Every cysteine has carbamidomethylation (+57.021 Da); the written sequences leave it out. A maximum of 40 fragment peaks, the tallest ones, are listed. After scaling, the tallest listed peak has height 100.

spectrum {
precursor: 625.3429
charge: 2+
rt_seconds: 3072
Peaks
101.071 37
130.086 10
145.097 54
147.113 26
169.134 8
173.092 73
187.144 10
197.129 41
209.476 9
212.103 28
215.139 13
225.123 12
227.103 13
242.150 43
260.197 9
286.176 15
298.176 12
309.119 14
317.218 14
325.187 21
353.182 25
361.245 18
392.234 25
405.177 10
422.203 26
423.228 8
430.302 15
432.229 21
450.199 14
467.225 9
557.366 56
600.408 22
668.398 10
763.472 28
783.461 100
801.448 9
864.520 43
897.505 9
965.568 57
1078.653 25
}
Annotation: -
ID: no peptide assigned
Neutral mass: 1248.671 Da

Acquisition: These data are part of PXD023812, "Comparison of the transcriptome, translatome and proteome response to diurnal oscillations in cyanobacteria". The sample comes from Synechocystis sp. PCC 6803 substr. GT-I. Conditions of this sample: strain: PCC 6803 substrain GT-I; material: cells; medium: BG-11; setting: turbidostat photobioreactor, artificial day-night light regime, 7% CO2. Proteins were subjected to digestion with trypsin. Fragmentation: HCD; instrument: Q Exactive HF.